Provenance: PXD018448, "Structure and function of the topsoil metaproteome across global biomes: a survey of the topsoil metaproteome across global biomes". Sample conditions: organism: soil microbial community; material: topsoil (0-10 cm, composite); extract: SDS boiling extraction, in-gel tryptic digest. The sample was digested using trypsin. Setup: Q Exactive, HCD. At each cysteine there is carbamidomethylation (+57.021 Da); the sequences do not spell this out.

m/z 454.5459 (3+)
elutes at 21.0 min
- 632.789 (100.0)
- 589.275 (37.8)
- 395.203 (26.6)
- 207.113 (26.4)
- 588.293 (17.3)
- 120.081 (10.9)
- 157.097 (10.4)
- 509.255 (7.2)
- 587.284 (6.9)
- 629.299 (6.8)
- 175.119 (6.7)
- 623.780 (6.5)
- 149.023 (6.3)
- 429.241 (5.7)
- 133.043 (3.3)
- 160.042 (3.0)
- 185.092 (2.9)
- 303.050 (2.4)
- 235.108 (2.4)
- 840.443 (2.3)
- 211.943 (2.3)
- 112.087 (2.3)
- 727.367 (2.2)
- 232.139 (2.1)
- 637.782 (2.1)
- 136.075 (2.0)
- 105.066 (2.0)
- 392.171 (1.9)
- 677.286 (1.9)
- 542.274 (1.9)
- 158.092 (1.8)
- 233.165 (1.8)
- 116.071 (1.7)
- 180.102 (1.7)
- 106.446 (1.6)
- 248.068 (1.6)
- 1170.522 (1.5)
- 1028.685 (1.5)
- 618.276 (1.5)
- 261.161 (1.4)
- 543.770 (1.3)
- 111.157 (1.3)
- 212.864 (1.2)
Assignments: 175.119 y(1) +R, 232.139 y(2) +G, 392.171 y(3) +C, 588.293 y(5) +PV, 429.241 y(7)²⁺ +LR, 509.255 y(8)²⁺ +C, 589.275 y(9)²⁺ +C, 632.789 y(10)²⁺ +S, 185.092 b(2) +PS, 158.092 y(1)-NH3, 727.367 y(6)-NH3, 840.443 y(7)-NH3, 623.780 y(10)-H2O²⁺, 157.097 a(2), 248.068 internal SC, 112.087 Imm-R-NH3, 133.043 Imm-C(cam)
Candidate peptides:
- PSCCLRPVCGR 0.99
PTMs: only the fixed ones; Formula: C53H92N20O16S3; Theoretical neutral mass: 1360.6162 Da; Precursor mass error: -0.3 ppm; Measured neutral mass: 1360.616 Da; Residues the ladder does not order: L5-R6, P7-V8